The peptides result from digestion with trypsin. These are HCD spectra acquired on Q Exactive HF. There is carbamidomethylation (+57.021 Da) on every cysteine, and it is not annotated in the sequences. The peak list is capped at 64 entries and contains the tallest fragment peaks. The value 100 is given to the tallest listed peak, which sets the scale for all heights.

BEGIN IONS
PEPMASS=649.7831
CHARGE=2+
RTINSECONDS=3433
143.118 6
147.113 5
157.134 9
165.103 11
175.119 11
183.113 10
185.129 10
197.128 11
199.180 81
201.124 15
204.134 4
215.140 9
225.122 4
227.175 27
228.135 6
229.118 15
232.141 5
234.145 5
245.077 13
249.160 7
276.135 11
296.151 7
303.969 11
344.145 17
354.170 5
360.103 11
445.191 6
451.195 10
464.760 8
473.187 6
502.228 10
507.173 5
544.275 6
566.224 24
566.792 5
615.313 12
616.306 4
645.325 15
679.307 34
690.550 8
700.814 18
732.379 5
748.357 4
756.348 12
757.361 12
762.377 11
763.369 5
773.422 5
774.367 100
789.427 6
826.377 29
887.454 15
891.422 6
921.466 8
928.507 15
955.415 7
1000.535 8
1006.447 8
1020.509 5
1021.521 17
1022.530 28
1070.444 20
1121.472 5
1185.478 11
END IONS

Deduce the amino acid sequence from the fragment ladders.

The neutral mass calculated from the precursor m/z 649.7831 and charge 2+ is 1297.552 Da.

With water plus a proton (19.018) as the starting point, the y ladder from the C-terminus reads:
y1 175.119: +156.101 = R
y3 451.195: +276.076 = a gap, perhaps E + M(+15.99)
y4 566.224: +115.029 = D
y5 679.307: +113.083 = L/I
y6 826.377: +147.070 = F
y7 955.415: +129.038 = E
y8 1070.444: +115.029 = D
y9 1185.478: +115.034 = D
From the last y ion to the whole peptide (MH+): 113.08 = L/I

b ions, from the N-terminus, starting at a proton (1.007):
b2 229.118: +228.111 = a gap, perhaps D + L/I, or E + V, or M + P
b3 344.145: +115.027 = D
b4 473.187: +129.042 = E

Putting the steps together: LDDEFLD[276.076 Da]R. This is not a full sequence. L = Leu or Ile.

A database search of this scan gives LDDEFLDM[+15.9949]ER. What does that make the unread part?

276.076 Da is M[+15.9949]E, whose residues add up to 276.078.
Total: 1297.550 Da calculated, 1297.552 Da from the precursor.

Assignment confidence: 0.99
Identified fragments:
175.119,y1
451.195,y3
566.224,y4
679.307,y5
826.377,y6
955.415,y7
1070.444,y8
1185.478,y9
229.118,b2
344.145,b3
473.187,b4
502.228,y4-CH4SO
615.313,y5-CH4SO
762.377,y6-CH4SO
891.422,y7-CH4SO
1006.447,y8-CH4SO
1121.472,y9-CH4SO
201.124,a2
445.191,a4
360.103,DDE internal
507.173,DDEF internal